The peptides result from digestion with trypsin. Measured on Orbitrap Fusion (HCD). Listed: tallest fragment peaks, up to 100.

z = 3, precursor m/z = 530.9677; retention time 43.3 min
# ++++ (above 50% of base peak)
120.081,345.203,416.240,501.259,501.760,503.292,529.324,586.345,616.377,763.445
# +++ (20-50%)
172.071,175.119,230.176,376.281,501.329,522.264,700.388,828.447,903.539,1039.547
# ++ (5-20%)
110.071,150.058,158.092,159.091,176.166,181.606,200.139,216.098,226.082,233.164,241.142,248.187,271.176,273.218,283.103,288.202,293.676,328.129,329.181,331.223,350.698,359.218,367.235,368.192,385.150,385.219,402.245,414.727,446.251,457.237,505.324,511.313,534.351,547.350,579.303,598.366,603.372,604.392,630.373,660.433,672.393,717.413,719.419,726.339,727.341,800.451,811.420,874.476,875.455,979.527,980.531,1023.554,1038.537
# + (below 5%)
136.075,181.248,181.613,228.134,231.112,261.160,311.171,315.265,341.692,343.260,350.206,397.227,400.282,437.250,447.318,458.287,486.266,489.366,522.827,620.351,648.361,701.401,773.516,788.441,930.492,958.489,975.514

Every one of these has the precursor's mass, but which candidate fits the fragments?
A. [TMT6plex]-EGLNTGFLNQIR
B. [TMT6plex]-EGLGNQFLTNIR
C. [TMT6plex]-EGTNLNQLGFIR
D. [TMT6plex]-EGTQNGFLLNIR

B; [TMT6plex]-EGLGNQFLTNIR. Series b and y, matched ions: 5 for A, 14 for B, 4 for C and 5 for D.

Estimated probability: 99%
Annotation:
120.081  imm. F
158.092  y1-NH3
172.071  int(GN)
175.119  y1
200.139  int(NI-CO)
216.098  int(TN)
228.134  int(NI)
233.164  int(FL-CO)
261.160  int(FL)
271.176  y2-NH3
288.202  y2
311.171  int(LTN-H2O)
329.181  int(LTN)
331.223  a1
359.218  b1
385.219  y3-NH3
402.245  y3
416.240  b2
437.250  y7-H2O++
446.251  y7++
486.266  y4-NH3
501.329  a3
503.292  y4
511.313  b3-H2O
529.324  b3
586.345  b4
598.366  y5-H2O
616.377  y5
672.393  a5
700.388  b5
763.445  y6
800.451  a6
811.420  b6-NH3
828.447  b6
874.476  y7-NH3
958.489  b7-NH3
975.514  b7